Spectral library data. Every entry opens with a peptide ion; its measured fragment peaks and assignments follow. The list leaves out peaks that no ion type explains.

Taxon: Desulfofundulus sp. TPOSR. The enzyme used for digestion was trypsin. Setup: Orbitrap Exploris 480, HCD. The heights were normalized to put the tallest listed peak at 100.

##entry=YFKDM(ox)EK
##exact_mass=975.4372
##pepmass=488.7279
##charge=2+
(102.0550, 3) [immonium E]
(120.0811, 22) [immonium F]
(129.1028, 33) [y(1)-H2O]
(130.0873, 6) [y(1)-NH3]
(136.0762, 100) [immonium Y]
(147.1136, 9) [y(1)]
(258.1476, 3) [y(2)-H2O]
(283.1453, 55) [a(2)]
(311.1414, 6) [b(2)]
(333.6610, 8) [y(5)^2+]
(359.1939, 3) [y(3)-CH4SO]
(375.1953, 3) [y(6)-CH4SO^2+]
(392.1117, 3) [int(DM(ox)E)]
(407.1950, 27) [y(6)^2+]
(423.1940, 9) [y(3)]
(456.7281, 21) [prec-CH4SO^2+]
(474.2220, 10) [y(4)-CH4SO]
(520.2130, 3) [y(4)-H2O]
(538.2191, 27) [y(4)]
(554.2585, 4) [b(4)]
(602.3174, 29) [y(5)-CH4SO]
(648.3021, 6) [y(5)-H2O]
(666.3150, 66) [y(5)]
(749.3870, 26) [y(6)-CH4SO]
(795.3783, 4) [y(6)-H2O]
(813.3824, 34) [y(6)]
(830.3399, 3) [b(6)]
//
Est. probability: 99%

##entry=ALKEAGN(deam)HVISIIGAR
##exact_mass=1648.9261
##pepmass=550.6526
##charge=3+
(110.0720, 24) [immonium H]
(157.1341, 65) [a(2)]
(171.1138, 18) [int(IG)]
(175.1202, 27) [y(1)]
(185.1285, 29) [b(2)]
(411.7098, 73) [b(8)^2+]
(416.2629, 18) [y(4)]
(461.2453, 18) [b(9)^2+]
(529.3466, 19) [y(5)]
(569.3199, 15) [y(11)^2+]
(604.8462, 24) [y(12)^2+]
(616.3788, 88) [y(6)]
(660.3561, 19) [y(13)-H2O^2+]
(660.8615, 21) [y(13)-NH3^2+]
(669.3624, 27) [y(13)^2+]
(729.4669, 100) [y(7)]
(733.4132, 39) [y(14)^2+]
(822.4163, 24) [b(8)]
(828.5363, 43) [y(8)]
//
Est. probability: 90%

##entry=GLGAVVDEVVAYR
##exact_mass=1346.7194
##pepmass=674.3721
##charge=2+
(102.0556, 24) [immonium E]
(143.1188, 60) [a(2)]
(171.1143, 21) [b(2)]
(175.1207, 21) [y(1)]
(228.1355, 44) [b(3)]
(271.1772, 12) [a(4)]
(299.1732, 22) [b(4)]
(338.1853, 19) [y(2)]
(607.3599, 12) [y(5)]
(736.4070, 17) [y(6)]
(851.4323, 74) [y(7)]
(950.5013, 100) [y(8)]
(1049.5598, 50) [y(9)]
//
Est. probability: 99%